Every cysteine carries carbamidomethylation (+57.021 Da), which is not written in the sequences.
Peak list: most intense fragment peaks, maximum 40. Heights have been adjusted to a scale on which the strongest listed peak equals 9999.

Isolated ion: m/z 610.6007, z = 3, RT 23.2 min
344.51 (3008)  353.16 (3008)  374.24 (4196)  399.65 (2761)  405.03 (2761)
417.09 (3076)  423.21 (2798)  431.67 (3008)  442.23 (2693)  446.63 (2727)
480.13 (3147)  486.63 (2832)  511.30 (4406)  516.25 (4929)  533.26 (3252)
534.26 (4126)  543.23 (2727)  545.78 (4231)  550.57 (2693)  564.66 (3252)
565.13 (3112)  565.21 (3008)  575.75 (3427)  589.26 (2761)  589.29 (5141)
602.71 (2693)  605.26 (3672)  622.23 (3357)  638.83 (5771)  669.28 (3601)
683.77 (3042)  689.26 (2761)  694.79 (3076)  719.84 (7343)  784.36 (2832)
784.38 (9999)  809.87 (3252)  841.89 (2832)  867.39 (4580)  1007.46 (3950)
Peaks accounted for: 353.16 (SHQ internal), 374.24 (y4+), 511.30 (y5+), 545.78 (y9++), 589.26 (p-CH4SO+++), 589.29 (y10++), 638.83 (y11++), 784.36 (y13++), 841.89 (y14++)
Candidates:
  M(+15.99)DMCVSHQQWHGVAK 0.75
  MDM(+15.99)CVSHQQWHGVAK 0.20
Too few site-determining ions to place the modification firmly.
Measured neutral mass: 1828.780 Da

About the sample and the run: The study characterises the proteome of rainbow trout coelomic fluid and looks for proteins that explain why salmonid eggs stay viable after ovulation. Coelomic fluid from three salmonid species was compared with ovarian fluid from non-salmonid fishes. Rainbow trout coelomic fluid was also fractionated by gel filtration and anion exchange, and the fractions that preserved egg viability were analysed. Proteolysis was carried out with trypsin. The data come from timsTOF Pro.